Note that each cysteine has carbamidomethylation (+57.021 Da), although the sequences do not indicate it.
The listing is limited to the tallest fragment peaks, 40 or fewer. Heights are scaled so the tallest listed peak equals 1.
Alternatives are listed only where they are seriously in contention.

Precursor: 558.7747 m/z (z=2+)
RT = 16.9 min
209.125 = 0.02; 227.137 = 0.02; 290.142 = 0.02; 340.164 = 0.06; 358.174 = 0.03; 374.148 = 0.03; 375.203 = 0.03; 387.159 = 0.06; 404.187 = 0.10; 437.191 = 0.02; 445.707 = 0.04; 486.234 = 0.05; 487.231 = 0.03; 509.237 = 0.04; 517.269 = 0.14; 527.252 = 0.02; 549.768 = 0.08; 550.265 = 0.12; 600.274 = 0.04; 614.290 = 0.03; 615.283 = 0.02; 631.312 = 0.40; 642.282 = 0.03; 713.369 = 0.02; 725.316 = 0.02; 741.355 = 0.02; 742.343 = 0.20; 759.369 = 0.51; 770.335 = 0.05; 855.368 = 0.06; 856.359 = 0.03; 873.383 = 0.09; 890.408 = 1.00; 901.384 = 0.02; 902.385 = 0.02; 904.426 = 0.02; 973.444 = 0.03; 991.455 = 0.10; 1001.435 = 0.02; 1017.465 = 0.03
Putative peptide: [+26.0157]-VTMQNLNDR
Match confidence: probable, 85%
Theoretical neutral mass: 1115.5393 Da | Precursor mass error: -4.0 ppm | Intensity explained: 88% | Bond coverage: 7 of 8 | Measured neutral mass: 1115.535 Da | Order not shown by the fragments: D8-R9
Interpreted peaks: [(209.125, "b2-H2O"), (227.137, "b2"), (290.142, "y2"), (340.164, "b3-H2O"), (358.174, "b3"), (374.148, "internal-MQN"), (387.159, "y3-NH3"), (404.187, "y3"), (437.191, "y7-NH3++"), (445.707, "y7++"), (486.234, "b4"), (487.231, "y8-H2O++"), (517.269, "y4"), (549.768, "prec-H2O++"), (550.265, "prec-NH3++"), (600.274, "b5"), (614.290, "y5-NH3"), (631.312, "y5"), (741.355, "y6-H2O"), (742.343, "y6-NH3"), (759.369, "y6"), (873.383, "y7-NH3"), (890.408, "y7"), (973.444, "y8-H2O"), (991.455, "y8")]

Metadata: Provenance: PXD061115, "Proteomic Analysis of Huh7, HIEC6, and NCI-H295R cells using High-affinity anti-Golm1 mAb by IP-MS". The sample originates from Homo sapiens. Experimental condition: strain: HIEC-6; treatment: anti-Golm1 (GP73) antibody pull-down; extract: immunoprecipitation. Proteins were proteolysed with trypsin. The instrument in this experiment was Bruker Daltonics timsTOF series.